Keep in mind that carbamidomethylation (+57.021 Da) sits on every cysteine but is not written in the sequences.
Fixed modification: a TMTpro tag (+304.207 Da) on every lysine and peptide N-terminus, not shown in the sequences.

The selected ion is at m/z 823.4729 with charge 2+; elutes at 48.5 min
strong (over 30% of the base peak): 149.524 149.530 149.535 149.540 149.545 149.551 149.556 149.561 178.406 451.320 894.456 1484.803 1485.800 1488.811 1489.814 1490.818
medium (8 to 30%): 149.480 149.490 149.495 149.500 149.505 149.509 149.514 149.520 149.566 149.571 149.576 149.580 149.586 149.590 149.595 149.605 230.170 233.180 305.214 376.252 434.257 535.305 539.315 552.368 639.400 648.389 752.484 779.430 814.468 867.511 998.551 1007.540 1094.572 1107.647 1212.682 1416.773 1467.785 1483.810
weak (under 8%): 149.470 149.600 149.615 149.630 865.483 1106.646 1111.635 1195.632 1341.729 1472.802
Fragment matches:
451.320	y(1)+
552.368	y(2)+
639.400	y(3)+
752.484	y(4)+
867.511	y(5)+
998.551	y(6)+
1111.635	y(7)+
1212.682	y(8)+
434.257	b(1)+
535.305	b(2)+
648.389	b(3)+
779.430	b(4)+
894.456	b(5)+
1007.540	b(6)+
1094.572	b(7)+
814.468	precursor-H2O++
305.214	intact tag
Rank 1: ETLMDLSTK (prob. 99%)
Formula: C59[13C]14H126N12[15N]4O23S | Mass error: +3.6 ppm | Explained intensity: 24% | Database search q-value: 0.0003 | Precursor neutral mass: 1644.931 Da

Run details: The sample under study is from Homo sapiens. Recorded for this sample: strain: HCT116; material: cell lysate; extract: soluble fraction after 48-58 °C heat gradient; multiplexed treatments: water control, O-acetyl-ADP-ribose, ADP-ribose, nicotinamide, NAD, AMP (1 mM each). Digestion was done with trypsin. Mass spectrometer: Orbitrap Fusion Lumos. Fragmentation method: HCD.